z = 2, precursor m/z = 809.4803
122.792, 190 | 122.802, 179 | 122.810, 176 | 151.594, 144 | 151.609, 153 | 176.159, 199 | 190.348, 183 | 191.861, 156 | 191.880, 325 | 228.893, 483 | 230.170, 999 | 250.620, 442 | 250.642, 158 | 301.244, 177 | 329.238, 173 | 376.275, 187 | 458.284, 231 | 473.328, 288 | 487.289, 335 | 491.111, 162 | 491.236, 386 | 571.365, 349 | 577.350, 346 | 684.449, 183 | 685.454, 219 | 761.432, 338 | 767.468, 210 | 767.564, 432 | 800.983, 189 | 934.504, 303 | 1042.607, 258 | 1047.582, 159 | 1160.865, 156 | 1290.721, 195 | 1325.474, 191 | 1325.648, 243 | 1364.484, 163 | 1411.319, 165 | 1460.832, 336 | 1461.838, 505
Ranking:
1. (tmt)-VELILEDSNK(tmt) - high
Modified residues: a TMT 6/10/11-plex tag on the N-terminus and a TMT 6/10/11-plex tag on K10 | Molecular formula: C66[13C]8H126N14[15N]2O23 | Calculated monoisotopic mass: 1616.9391 Da | Precursor error: +4.3 ppm | Bonds covered: 6 of 9 | Observed mass: 1616.946 Da
Ions assigned:
122.792, 190 (unassigned) | 122.802, 179 (unassigned) | 122.810, 176 (unassigned) | 151.594, 144 (unassigned) | 151.609, 153 (unassigned) | 176.159, 199 (unassigned) | 190.348, 183 (unassigned) | 191.861, 156 (unassigned) | 191.880, 325 (unassigned) | 228.893, 483 (unassigned) | 230.170, 999 (intact tag) | 250.620, 442 (unassigned) | 250.642, 158 (unassigned) | 301.244, 177 (a1) | 329.238, 173 (b1) | 376.275, 187 (y1) | 458.284, 231 (b2) | 473.328, 288 (unassigned) | 487.289, 335 (unassigned) | 491.111, 162 (unassigned) | 491.236, 386 (unassigned) | 571.365, 349 (b3) | 577.350, 346 (y3) | 684.449, 183 (b4) | 685.454, 219 (unassigned) | 761.432, 338 (unassigned) | 767.468, 210 (unassigned) | 767.564, 432 (unassigned) | 800.983, 189 (unassigned) | 934.504, 303 (y6) | 1042.607, 258 (unassigned) | 1047.582, 159 (y7) | 1160.865, 156 (unassigned) | 1290.721, 195 (unassigned) | 1325.474, 191 (unassigned) | 1325.648, 243 (unassigned) | 1364.484, 163 (unassigned) | 1411.319, 165 (unassigned) | 1460.832, 336 (unassigned) | 1461.838, 505 (unassigned)

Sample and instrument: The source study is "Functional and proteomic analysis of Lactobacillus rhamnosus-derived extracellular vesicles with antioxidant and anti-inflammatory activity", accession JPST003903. Derived from Lacticaseibacillus rhamnosus. Conditions of this sample: strain: BS-Pro-8 (KCTC 15876BP); material: bacterial vesicles (extracellular vesicles and cell-derived vesicles, pooled); method: TMT 6-plex, nano-LC C18, Orbitrap Exploris 480; tmt channels: extracellular vesicles and cell-derived vesicles. Enzymatic digestion was performed using trypsin. The fragments were produced by HCD.